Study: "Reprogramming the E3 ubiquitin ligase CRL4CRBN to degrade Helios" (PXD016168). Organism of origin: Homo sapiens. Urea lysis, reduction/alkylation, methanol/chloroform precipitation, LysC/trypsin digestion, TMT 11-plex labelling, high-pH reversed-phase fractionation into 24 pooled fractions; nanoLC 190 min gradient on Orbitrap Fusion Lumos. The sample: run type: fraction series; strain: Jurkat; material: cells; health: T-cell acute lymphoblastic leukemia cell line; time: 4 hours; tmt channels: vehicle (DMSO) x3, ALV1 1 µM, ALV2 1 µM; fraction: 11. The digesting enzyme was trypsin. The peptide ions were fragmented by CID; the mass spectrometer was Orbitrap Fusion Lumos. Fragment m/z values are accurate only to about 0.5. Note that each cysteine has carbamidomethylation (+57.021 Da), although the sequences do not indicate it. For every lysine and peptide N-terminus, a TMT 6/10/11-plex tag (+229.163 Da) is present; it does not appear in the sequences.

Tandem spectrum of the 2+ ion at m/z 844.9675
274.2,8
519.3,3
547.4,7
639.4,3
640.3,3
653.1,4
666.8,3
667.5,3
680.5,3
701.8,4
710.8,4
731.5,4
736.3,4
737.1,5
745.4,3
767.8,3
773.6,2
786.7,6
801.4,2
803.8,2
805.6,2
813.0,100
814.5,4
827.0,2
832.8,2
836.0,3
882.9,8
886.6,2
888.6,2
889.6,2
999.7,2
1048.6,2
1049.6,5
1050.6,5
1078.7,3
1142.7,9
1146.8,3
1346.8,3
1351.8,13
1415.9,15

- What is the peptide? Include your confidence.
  {"LGFPEIIM(ox)PGDVR": "99%"}

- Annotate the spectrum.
  274.2 [y2]; 519.3 [a3]; 547.4 [b3]; 773.6 [b5]; 836.0 [parent-H2O(2+)]; 886.6 [b6]; 999.7 [b7]; 1142.7 [y10]; 1146.8 [b8]; 1346.8 [y12]; 1415.9 [b11]

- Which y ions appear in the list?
  y2, y10 and y12.

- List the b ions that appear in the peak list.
  b3, b5, b6, b7, b8 and b11.

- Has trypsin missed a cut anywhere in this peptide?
  Zero missed sites.